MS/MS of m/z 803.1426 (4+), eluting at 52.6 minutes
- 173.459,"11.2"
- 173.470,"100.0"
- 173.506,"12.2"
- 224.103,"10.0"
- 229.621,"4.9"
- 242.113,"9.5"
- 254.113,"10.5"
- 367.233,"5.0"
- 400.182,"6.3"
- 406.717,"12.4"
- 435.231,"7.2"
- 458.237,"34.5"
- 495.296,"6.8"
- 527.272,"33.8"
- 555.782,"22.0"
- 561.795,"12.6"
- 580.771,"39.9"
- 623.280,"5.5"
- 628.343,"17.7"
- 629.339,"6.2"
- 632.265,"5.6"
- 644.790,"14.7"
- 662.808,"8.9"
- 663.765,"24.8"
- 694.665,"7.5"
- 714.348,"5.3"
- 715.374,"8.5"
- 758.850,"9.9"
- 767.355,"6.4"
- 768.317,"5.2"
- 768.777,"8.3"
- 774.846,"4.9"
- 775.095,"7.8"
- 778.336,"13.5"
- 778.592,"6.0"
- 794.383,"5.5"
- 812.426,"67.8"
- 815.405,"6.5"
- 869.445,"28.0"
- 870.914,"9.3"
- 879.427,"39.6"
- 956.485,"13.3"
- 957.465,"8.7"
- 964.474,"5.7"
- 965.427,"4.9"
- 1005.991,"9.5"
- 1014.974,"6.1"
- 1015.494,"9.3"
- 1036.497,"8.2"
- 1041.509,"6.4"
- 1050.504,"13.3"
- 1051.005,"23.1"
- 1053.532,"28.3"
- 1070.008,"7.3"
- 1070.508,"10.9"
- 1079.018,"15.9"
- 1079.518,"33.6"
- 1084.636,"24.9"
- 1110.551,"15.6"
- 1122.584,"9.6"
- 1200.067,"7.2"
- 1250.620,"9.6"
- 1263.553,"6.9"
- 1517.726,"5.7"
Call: GPSGPP(ox)GPDGNKGEPGVLGAP(ox)GTAGPSGPSGLPGER, 35%
Measured neutral mass: 3208.541 Da
Interpreted peaks: y4 (458.24) | y4^2 (229.62) | y6 (628.34) | y7 (715.37) | y8 (812.43) | y8^2 (406.72) | y9 (869.45) | y9^2 (435.23) | y10 (956.49) | y11 (1053.53) | y11^2 (527.27) | y12 (1110.55) | y12^2 (555.78) | b3 (242.11) | b9 (778.34) | b14 (1263.55) | b17^2 (758.85) | b18^2 (815.41) | b20^2 (879.43) | b22^2 (964.47) | b23^2 (1014.97) | b24^2 (1050.50) | b25^2 (1079.02) | y11-NH3 (1036.50) | y25-NH3^2 (1122.58) | b3-H2O (224.10) | b14-H2O^2 (623.28) | b20-NH3^2 (870.91) | b23-H2O^2 (1005.99) | b24-H2O^2 (1041.51) | b25-H2O^2 (1070.01) | b25-NH3^2 (1070.51) | internal PGVL (367.23) | internal P(ox)GTAG (400.18) | internal PGVLGA (495.30) | b24^2 iso1 (1051.01) | b25^2 iso1 (1079.52)

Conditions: Biological source: Sus scrofa. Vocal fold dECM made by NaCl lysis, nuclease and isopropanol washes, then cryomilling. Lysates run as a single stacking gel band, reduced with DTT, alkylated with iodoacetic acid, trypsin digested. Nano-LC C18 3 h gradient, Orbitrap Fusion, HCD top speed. Experimental condition: material: vocal fold; treatment: decellularized. The digesting enzyme was trypsin. Tandem mass spectra were obtained on Orbitrap Fusion.